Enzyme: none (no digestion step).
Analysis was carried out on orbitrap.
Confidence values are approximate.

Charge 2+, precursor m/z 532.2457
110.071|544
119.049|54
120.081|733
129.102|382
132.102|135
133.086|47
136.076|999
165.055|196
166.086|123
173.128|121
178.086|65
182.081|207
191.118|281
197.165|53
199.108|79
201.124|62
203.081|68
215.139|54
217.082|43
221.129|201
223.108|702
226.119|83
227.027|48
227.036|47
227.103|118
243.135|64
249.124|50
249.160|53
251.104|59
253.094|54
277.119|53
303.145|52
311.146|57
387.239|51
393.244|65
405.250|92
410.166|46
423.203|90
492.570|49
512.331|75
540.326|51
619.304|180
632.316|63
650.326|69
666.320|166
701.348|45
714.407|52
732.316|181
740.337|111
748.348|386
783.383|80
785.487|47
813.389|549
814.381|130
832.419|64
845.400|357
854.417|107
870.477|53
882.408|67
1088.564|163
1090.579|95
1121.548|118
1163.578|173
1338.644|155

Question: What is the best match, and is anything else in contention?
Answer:
1) SYFARDAAY (prob. 99%)

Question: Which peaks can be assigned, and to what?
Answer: 136.08 -> immonium Y, 120.08 -> immonium F, 223.11 -> a2, 813.39 -> y7, 182.08 -> y1, 666.32 -> y6, 740.34 -> b6, 854.42 -> a8, 882.41 -> b8, 251.10 -> b2

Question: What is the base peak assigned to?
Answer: The ion immonium Y accounts for m/z 136.076: the immonium ion of tyrosine.

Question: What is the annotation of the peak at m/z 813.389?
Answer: Peak m/z 813.389 -> y7: the last 7 residues (FARDAAY), charge 1+.